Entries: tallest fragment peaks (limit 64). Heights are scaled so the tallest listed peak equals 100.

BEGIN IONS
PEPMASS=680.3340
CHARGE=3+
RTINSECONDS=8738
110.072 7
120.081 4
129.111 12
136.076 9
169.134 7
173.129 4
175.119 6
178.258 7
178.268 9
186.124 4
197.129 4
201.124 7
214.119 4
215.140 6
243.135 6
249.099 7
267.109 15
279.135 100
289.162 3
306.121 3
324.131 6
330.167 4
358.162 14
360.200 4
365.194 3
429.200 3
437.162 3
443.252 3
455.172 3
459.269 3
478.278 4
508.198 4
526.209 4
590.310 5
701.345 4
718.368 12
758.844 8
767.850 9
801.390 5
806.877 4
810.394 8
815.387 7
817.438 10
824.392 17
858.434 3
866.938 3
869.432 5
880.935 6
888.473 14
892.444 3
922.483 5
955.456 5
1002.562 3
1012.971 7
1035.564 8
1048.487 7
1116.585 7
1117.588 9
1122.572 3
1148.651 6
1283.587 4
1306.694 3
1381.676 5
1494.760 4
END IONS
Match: EHGMASAMNGIALHGGLIPY
Assignment confidence: 0.90
Modified residues: none
Molecular formula: C89H139N25O26S2
Matched intensity: 46%
Bond coverage: 8 of 19
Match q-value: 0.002
From protein: Transketolase (tkt, Q2K4I5)
Precursor neutral mass: 2037.980 Da
Specificity: one end was not made by the enzyme
Explained peaks: 110.07 imm. H, 136.08 imm. Y, 249.10 b2-H2O, 267.11 b2, 279.14 y2, 306.12 b3-H2O, 324.13 b3, 365.19 int. LHGG, 437.16 b4-H2O, 455.17 b4, 508.20 b5-H2O, 526.21 b5, 758.84 b16-H2O(2+), 767.85 b16(2+), 815.39 b17-H2O(2+), 824.39 b17(2+), 858.43 y17(2+), 880.94 b18(2+), 1283.59 b13

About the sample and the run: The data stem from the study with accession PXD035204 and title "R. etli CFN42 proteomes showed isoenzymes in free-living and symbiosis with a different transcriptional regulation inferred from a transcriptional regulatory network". Species: Rhizobium etli CFN 42. Recorded for this sample: strain: CFN42; material: free-living cells; setting: free-living culture; time: 6 h growth; medium: minimal medium with ammonium chloride and succinate. The digesting enzyme was trypsin. Data were collected with HCD fragmentation on LTQ.